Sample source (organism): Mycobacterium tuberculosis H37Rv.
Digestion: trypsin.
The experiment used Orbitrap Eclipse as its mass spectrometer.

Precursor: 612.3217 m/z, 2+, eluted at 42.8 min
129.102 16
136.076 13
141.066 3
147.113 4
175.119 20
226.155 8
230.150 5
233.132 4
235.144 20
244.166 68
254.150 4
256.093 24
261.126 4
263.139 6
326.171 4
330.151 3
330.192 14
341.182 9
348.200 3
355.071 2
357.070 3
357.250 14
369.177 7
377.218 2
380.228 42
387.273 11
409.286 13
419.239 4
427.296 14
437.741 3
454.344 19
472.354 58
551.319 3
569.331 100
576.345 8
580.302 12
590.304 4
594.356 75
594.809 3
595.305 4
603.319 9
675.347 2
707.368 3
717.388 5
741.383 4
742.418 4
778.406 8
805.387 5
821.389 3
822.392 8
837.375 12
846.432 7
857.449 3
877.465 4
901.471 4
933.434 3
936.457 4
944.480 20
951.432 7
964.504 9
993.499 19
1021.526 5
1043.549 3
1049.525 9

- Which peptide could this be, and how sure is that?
  YVSDTRDVLR
Conf.: 99%
Runners-up: none close

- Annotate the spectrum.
  y(1) 175.119 | y(3) 387.273 | y(6)^2 380.228 | y(7)^2 437.741 | b(2) 263.139 | b(7) 837.375 | b(9) 1049.525 | y(6)-17 742.418 | y(7)-17 857.449 | y(8)-17 944.480 | y(9)-17 1043.549 | a(2) 235.144 | a(9) 1021.526 | parent-18^2 603.319 | imm Y 136.076